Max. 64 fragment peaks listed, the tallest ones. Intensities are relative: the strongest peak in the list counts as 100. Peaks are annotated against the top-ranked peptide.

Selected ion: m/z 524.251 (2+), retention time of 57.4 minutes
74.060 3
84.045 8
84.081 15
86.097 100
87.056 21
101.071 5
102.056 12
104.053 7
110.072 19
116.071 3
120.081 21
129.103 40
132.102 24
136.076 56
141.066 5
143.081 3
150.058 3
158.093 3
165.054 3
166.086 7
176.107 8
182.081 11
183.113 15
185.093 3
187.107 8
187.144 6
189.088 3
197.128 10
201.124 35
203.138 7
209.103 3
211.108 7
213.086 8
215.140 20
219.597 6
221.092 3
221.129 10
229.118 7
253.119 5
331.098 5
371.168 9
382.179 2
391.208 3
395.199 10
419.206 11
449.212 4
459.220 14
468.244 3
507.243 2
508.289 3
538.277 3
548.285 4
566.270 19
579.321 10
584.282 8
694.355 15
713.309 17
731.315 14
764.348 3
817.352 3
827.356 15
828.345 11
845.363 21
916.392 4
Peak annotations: 132.102 is y_1 | 203.138 is y_2 | 229.118 is b_2 | 584.282 is b_5 | 731.315 is b_6 | 845.363 is b_7 | 916.392 is b_8 | 211.108 is b_2-H2O | 419.206 is b_4-H2O | 566.270 is b_5-H2O | 713.309 is b_6-H2O | 827.356 is b_7-H2O | 828.345 is b_7-NH3 | 102.056 is a_1 | 201.124 is a_2 | 209.103 is AH internal | 84.045 is immonium E-H2O | 86.097 is immonium L/I | 87.056 is immonium N | 104.053 is immonium M | 110.072 is immonium H | 120.081 is immonium F
Candidate: EVAHFM[+15.9949]NAL (prob. 99%)
Modifications: oxidation on M6
Calculated mass: 1046.4855 Da
Intensity explained: 53%
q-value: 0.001
From protein: 5'-nucleotidase (NT5E, P21589)
Protein's organism: Homo sapiens
Measured neutral mass: 1046.487 Da

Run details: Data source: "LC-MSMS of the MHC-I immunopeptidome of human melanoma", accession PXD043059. The sample was sourced from Homo sapiens. No digest: the peptides were measured without adding a protease. Instrument for these spectra: orbitrap.